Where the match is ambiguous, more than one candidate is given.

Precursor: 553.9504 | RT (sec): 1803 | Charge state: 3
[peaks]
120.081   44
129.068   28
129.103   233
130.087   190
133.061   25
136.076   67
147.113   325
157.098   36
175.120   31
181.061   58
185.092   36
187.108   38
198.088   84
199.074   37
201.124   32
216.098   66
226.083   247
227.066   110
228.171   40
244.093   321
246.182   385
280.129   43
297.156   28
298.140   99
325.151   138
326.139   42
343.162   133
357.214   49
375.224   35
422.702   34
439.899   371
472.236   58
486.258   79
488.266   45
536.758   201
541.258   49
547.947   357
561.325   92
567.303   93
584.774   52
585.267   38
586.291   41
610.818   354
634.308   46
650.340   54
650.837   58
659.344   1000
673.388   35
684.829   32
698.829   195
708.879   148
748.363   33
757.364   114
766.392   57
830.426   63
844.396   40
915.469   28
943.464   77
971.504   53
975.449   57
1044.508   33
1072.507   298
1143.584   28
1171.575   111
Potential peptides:
1) QDVPSFRPGDSVEVK (0.99)
PTMs: none
Cleavages seen: 9 of 14
Species: Photorhabdus laumondii
Stretches of unproven order: F6-D10, S11-V12
Assignments:
m/z 147.113: y1
m/z 246.182: y2
m/z 375.224: y3
m/z 561.325: y5
m/z 567.303: y10(2+)
m/z 610.818: y11(2+)
m/z 659.344: y12(2+)
m/z 439.899: y12(3+)
m/z 708.879: y13(2+)
m/z 766.392: y14(2+)
m/z 244.093: b2
m/z 343.162: b3
m/z 757.364: b14(2+)
m/z 129.103: y1-H2O
m/z 130.087: y1-NH3
m/z 228.171: y2-H2O
m/z 357.214: y3-H2O
m/z 650.340: y12-H2O(2+)
m/z 650.837: y12-NH3(2+)
m/z 226.083: b2-H2O
m/z 227.066: b2-NH3
m/z 325.151: b3-H2O
m/z 326.139: b3-NH3
m/z 541.258: b10-H2O(2+)
m/z 584.774: b11-H2O(2+)
m/z 585.267: b11-NH3(2+)
m/z 634.308: b12-H2O(2+)
m/z 698.829: b13-H2O(2+)
m/z 748.363: b14-H2O(2+)
m/z 216.098: a2
m/z 547.947: precursor-H2O(3+)
m/z 830.426: precursor(2+)
m/z 157.098: int PS-CO
m/z 185.092: int PS
m/z 187.108: int SV
m/z 488.266: int PSFR
m/z 120.081: F immonium

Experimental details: The specimen is from Photorhabdus laumondii. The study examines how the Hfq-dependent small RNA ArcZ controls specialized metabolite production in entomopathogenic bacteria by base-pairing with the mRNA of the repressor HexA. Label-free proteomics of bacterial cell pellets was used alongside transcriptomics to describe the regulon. The protease here was trypsin. Measured on Q Exactive.